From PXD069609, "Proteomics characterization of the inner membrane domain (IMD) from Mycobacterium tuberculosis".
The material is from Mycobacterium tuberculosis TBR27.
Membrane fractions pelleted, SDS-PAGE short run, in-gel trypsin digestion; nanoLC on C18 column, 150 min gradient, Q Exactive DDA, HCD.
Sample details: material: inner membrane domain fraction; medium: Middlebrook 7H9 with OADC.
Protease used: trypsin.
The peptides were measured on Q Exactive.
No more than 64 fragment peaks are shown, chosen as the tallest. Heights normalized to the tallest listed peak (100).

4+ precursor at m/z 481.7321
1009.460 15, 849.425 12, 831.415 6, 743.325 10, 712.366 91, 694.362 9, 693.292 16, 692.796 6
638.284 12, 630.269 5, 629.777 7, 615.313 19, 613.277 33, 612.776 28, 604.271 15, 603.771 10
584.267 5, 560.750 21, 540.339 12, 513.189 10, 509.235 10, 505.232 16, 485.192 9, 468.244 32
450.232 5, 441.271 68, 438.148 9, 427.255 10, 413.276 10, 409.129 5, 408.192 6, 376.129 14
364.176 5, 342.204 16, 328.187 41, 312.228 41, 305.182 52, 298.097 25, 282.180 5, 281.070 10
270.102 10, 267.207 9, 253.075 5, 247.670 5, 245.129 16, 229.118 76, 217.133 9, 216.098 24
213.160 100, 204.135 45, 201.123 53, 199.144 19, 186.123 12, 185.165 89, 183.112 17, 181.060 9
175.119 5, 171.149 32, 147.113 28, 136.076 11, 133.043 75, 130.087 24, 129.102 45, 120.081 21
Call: IVVEVC[Carbamidomethyl]SQC[Carbamidomethyl]HPFYTGK
Match confidence: very strong, 99%
Competing matches: none
Modified residues: carbamidomethylation on C6 and carbamidomethylation on C9
Chemical formula: C85H130N22O25S2
Monoisotopic mass: 1922.9019 Da
Source protein: Large ribosomal subunit protein bL31 (rpmE, P9WHA1)
Residues: 33-48
Order not fixed by the main ion series: I1-V2, S7-Q8
Peak assignments:
y1	147.113
y2	204.135
y3	305.182
y4	468.244
y5	615.313
y6	712.366
y7	849.425
y8	1009.460
y8^2+	505.232
y10^2+	612.776
y11^2+	692.796
b2	213.160
b3	312.228
b4	441.271
b5	540.339
y1-H2O	129.102
y1-NH3	130.087
y2-H2O	186.123
y4-H2O	450.232
y6-H2O	694.362
y7-H2O	831.415
y9-NH3^2+	560.750
y10-H2O^2+	603.771
a2	185.165
a4	413.276
int(VV-CO)	171.149
int(VV)	199.144
int(VE-CO)	201.123
int(SQ)	216.098
int(PF-CO)	217.133
int(VE)	229.118
int(PF)	245.129
int(C[Carbamidomethyl]H-CO)	270.102
int(C[Carbamidomethyl]H)	298.097
int(VVE)	328.187
int(C[Carbamidomethyl]SQ)	376.129
int(PFY)	408.192
int(VVEV)	427.255
int(PFYT)	509.235
int(SQC[Carbamidomethyl]H)	513.189
Imm-F	120.081
Imm-C(cam)	133.043
Imm-Y	136.076
y10-H2O^2+ M+1	604.271
y10^2+ M+1	613.277